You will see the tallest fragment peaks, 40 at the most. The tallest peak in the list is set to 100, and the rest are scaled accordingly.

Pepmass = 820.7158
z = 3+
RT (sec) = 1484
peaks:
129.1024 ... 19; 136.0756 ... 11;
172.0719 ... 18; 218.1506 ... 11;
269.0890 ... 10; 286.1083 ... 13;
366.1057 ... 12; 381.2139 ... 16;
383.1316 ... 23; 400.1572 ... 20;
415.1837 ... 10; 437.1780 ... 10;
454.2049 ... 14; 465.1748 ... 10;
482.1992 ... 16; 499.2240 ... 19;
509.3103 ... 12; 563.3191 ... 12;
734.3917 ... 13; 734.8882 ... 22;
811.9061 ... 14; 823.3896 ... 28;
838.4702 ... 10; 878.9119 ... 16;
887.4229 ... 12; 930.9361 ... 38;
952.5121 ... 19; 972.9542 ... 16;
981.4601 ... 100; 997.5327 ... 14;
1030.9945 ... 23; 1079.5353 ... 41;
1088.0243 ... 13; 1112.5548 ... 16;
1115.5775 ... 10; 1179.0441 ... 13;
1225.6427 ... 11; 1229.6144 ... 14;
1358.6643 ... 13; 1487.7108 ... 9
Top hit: NGNNVTSQSAEENYNSLEKYAK 99%
Mods: none | Molecular formula: C102H158N30O41 | Calculated monoisotopic mass: 2459.1201 Da | Precursor mass error: +2.2 ppm | Backbone bonds with an ion: 16 of 21 | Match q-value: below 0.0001 | Source protein: Chaperone protein ClpB (clpB, F0R9X4) | Organism: Cellulophaga lytica | Order taken from the database: N1-G2, S9-A10, S16-E18, A21-K22
What each peak is:
y1-18: 129.1024
imm(Y): 136.0756
b2: 172.0719
y2: 218.1506
b3-17: 269.0890
y3: 381.2139
b4-17: 383.1316
b4: 400.1572
b5-17: 482.1992
b5: 499.2240
y4: 509.3103
y14^2: 823.3896
y7: 838.4702
y15-17^2: 878.9119
y15^2: 887.4229
y16^2: 930.9361
y8: 952.5121
y17-17^2: 972.9542
y17^2: 981.4601
y18^2: 1030.9945
y19^2: 1088.0243
y9: 1115.5775
y10: 1229.6144
y11: 1358.6643
y12: 1487.7108

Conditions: The study's record names Cellulophaga lytica and Pseudosulfitobacter pseudonitzschiae. Sample details: material: cells from agar colonies; medium: RMAR agar (1.2% agar). Digest: trypsin. The mass spectrometer used was Orbitrap Exploris 480, with HCD as the fragmentation method.